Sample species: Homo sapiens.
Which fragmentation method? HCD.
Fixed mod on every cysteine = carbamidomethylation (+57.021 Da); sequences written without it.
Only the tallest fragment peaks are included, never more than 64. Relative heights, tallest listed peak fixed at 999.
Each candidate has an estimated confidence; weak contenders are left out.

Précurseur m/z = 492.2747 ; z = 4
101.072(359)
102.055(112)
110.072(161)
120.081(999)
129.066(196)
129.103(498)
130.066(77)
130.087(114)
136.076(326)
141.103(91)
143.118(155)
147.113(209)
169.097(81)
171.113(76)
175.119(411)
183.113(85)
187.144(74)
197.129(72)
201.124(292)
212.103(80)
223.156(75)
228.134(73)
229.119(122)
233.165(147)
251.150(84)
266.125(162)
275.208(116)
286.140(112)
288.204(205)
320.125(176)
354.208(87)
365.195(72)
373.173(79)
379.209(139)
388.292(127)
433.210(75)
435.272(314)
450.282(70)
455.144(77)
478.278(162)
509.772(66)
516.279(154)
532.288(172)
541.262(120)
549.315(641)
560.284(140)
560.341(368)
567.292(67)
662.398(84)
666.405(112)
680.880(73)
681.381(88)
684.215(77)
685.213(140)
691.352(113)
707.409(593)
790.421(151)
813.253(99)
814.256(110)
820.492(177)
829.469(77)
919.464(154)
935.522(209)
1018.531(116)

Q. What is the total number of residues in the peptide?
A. Length: 20 residues.

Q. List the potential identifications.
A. GAVGAHLPASGLDIFGDLKK
Reliability: very high, 99%

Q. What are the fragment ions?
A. [(120.081, "imm. F"), (707.409, "y6"), (129.103, "y1-H2O"), (560.341, "y5"), (101.072, "a2"), (935.522, "y8"), (147.113, "y1"), (129.066, "b2"), (820.492, "y7"), (320.125, "FGD internal"), (266.125, "GAH internal"), (110.072, "imm. H"), (379.209, "GAHL internal"), (388.292, "y3"), (541.262, "PASGLD internal"), (275.208, "y2"), (130.087, "y1-NH3"), (286.140, "GLD internal"), (681.381, "y13 2+ isotope"), (354.208, "y6 2+"), (373.173, "SGLD internal"), (433.210, "DIFG internal"), (228.134, "b3"), (680.880, "y13 2+"), (365.195, "VGAH internal")]

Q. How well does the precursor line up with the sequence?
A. The mass error is +0.7 ppm, as the calculated m/z is 492.2744.

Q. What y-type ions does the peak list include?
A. y1, y2, y3, y5, y6, y7, y8 and y13.